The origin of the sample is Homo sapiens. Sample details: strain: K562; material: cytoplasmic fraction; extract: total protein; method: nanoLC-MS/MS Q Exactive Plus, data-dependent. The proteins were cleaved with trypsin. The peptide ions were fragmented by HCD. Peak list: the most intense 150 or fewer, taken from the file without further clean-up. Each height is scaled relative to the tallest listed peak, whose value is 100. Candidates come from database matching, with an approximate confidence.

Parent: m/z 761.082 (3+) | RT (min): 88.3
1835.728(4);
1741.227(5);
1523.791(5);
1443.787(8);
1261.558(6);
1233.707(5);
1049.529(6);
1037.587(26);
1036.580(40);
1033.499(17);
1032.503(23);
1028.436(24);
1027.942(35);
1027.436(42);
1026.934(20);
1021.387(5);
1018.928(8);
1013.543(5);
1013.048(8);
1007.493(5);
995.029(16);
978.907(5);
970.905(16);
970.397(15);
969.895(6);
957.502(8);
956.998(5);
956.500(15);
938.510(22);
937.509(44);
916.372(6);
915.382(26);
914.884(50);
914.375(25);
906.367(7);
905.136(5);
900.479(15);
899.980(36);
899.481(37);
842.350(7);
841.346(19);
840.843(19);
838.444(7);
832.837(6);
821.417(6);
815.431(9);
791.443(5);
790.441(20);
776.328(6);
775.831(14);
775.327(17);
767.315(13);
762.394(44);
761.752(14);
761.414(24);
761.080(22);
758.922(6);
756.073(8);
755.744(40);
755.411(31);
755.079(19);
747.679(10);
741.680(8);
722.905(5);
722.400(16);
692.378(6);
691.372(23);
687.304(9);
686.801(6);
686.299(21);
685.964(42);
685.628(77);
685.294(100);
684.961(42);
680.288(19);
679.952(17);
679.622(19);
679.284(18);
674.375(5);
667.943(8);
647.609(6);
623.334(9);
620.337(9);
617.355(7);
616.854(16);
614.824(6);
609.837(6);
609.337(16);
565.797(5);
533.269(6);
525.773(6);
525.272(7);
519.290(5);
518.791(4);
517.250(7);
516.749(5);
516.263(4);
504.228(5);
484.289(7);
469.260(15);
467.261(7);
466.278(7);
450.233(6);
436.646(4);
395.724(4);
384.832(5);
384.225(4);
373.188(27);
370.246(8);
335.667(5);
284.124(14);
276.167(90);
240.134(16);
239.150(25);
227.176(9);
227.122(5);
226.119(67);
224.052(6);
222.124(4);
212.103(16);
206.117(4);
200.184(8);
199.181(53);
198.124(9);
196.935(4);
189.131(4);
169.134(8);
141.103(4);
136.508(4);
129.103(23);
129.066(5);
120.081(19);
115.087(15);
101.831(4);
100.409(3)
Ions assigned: b2-H2O++ at 120.081, internal NP at 212.103, b2-H2O at 239.150, b2-NH3 at 240.134, y2 at 276.167, internal PAD at 284.124, b3 at 370.246, y3-H2O at 373.188, y7++ at 395.724, b4-H2O at 466.278, b4-NH3 at 467.261, y8++ at 469.260, b4 at 484.289, b10-H2O++ at 516.263, y9++ at 518.791, y4 at 519.290, b10++ at 525.272, b10++ 13C at 525.773, b12-NH3++ at 614.824, y11++ at 616.854, y11++ 13C at 617.355, y5 at 620.337, b12++ at 623.334, y6 at 691.372, y6 13C at 692.378, y13++ at 722.400, y13++ 13C at 722.905, parent-H2O+++ at 755.079, parent-NH3+++ at 755.411, parent-NH3+++ 13C at 755.744, parent-NH3+++ 13C2 at 756.073, parent+++ at 761.080, parent+++ 13C at 761.414, parent+++ 13C2 at 761.752, y7 at 790.441, y7 13C at 791.443, y15++ at 815.431, b8-NH3 at 821.417, b8 at 838.444, y17++ at 899.481, y17++ 13C at 899.980, y17++ 13C2 at 900.479, y8 at 937.509, y8 13C at 938.510, y18++ at 956.500, y18++ 13C at 956.998, y18++ 13C2 at 957.502, b19-NH3++ at 995.029, y19++ at 1013.048, y19++ 13C at 1013.543, b10-NH3 at 1032.503, b10-NH3 13C at 1033.499, y9 at 1036.580, y9 13C at 1037.587, b10 at 1049.529, y13 at 1443.787
Leading candidate: QKLNPADAPNPVVFVATKDTR 0.99
Modifications: none | Intensity explained: 43% | Cleavages seen: 13 of 20 | Neutral mass: 2280.224 Da